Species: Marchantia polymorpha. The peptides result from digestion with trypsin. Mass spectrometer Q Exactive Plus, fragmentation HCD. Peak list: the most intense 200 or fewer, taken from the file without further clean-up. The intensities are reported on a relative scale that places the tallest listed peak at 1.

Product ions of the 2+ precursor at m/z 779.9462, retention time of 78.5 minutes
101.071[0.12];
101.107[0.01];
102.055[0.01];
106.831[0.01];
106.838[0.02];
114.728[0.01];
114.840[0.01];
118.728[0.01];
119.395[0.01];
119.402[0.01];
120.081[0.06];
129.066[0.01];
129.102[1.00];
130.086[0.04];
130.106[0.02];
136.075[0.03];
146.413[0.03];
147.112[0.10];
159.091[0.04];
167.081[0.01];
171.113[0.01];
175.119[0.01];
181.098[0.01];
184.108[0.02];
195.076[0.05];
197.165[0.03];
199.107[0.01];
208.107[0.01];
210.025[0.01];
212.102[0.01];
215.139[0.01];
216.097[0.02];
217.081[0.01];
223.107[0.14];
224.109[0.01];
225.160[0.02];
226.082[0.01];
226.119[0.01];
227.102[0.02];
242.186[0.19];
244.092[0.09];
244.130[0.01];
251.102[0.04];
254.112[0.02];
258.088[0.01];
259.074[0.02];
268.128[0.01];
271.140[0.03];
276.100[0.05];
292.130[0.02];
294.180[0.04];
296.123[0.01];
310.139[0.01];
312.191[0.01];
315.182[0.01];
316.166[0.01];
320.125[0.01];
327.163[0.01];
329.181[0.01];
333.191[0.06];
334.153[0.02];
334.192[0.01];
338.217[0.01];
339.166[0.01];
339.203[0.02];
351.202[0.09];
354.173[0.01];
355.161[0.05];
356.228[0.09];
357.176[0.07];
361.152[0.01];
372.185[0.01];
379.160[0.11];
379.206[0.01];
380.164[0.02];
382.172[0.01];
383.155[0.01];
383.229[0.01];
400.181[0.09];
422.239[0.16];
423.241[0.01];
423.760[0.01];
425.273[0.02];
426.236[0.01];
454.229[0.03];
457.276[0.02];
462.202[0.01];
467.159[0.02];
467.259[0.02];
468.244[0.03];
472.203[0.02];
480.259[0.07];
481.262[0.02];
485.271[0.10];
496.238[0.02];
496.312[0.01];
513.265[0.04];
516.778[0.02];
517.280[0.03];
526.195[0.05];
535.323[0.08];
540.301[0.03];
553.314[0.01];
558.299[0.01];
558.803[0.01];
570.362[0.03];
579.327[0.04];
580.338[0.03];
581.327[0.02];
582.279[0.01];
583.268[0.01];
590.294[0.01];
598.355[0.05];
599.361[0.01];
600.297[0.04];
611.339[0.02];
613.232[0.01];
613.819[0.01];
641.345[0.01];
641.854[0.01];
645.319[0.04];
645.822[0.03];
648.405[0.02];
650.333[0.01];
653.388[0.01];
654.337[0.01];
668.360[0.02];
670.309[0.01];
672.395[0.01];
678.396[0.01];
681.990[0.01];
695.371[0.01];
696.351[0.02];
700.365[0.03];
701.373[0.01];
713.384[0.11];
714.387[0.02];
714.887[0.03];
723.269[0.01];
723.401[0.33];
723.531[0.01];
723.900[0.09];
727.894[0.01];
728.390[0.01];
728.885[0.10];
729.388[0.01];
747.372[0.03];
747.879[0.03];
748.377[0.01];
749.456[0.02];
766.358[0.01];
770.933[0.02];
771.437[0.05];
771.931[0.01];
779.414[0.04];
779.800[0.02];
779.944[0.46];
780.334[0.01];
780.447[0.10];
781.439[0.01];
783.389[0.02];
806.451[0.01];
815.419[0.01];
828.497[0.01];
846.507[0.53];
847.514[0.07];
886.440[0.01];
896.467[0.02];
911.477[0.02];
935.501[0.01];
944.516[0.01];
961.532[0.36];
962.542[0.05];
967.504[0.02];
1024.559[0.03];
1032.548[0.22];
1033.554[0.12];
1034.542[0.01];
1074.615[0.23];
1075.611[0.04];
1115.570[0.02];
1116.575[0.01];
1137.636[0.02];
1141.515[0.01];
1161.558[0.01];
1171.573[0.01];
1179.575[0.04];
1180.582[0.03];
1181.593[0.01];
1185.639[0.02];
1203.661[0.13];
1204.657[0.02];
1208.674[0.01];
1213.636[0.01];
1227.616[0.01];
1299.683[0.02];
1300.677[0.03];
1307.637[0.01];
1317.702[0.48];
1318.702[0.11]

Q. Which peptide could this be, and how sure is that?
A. IKNEIDPTLIAGFK
Confidence in the match: very high

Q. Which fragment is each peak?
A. 101.071 [int. AG-CO]; 101.107 [immonium K]; 102.055 [immonium E]; 120.081 [immonium F]; 129.066 [int. AG]; 129.102 [y1-H2O]; 130.086 [y1-NH3]; 130.106 [y1-H2O M+1]; 147.112 [y1]; 171.113 [int. PT-CO]; 181.098 [int. PT-H2O]; 199.107 [int. PT]; 215.139 [int. TL]; 216.097 [int. NE-CO]; 225.160 [b2-NH3]; 226.082 [int. NE-H2O]; 242.186 [b2]; 244.092 [int. NE]; 294.180 [y2]; 312.191 [int. PTL]; 338.217 [b3-H2O]; 339.166 [int. NEI-H2O]; 339.203 [b3-NH3]; 351.202 [y3]; 354.173 [int. KNE-H2O]; 356.228 [b3]; 357.176 [int. NEI]; 372.185 [int. KNE]; 422.239 [y4]; 423.241 [y4 M+1]; 423.760 [y8++]; 425.273 [int. PTLI]; 457.276 [a4]; 467.259 [b4-H2O]; 468.244 [b4-NH3]; 472.203 [int. NEID]; 485.271 [b4]; 496.312 [int. PTLIA]; 535.323 [y5]; 570.362 [a5]; 580.338 [b5-H2O]; 581.327 [b5-NH3]; 598.355 [b5]; 599.361 [b5 M+1]; 648.405 [y6]; 695.371 [b6-H2O]; 696.351 [b6-NH3]; 713.384 [b6]; 714.387 [b6 M+1]; 714.887 [y13-NH3++]; 723.401 [y13++]; 723.900 [y13++ M+1]; 749.456 [y7]; 770.933 [precursor-H2O++]; 771.437 [precursor-NH3++]; 779.944 [precursor++]; 780.447 [precursor++ M+1]; 828.497 [y8-H2O]; 846.507 [y8]; 847.514 [y8 M+1]; 911.477 [b8]; 944.516 [y9-NH3]; 961.532 [y9]; 962.542 [y9 M+1]; 1024.559 [b9]; 1074.615 [y10]; 1075.611 [y10 M+1]; 1137.636 [b10]; 1185.639 [y11-H2O]; 1203.661 [y11]; 1204.657 [y11 M+1]; 1208.674 [b11]; 1299.683 [y12-H2O]; 1300.677 [y12-NH3]; 1317.702 [y12]; 1318.702 [y12 M+1]
Looks chimeric with: SYQM[+15.9949]PEQVVFWK, 2+, precursor 779.37. Ions: 251.102 [b2]; 333.191 [y2]; 379.160 [b3]; 480.259 [y3]; 526.195 [b4]; 579.327 [y4]; 678.396 [y5]; 806.451 [y6]; 935.501 [y7]; 1032.548 [y8]; 1179.575 [y9]; 1307.637 [y10]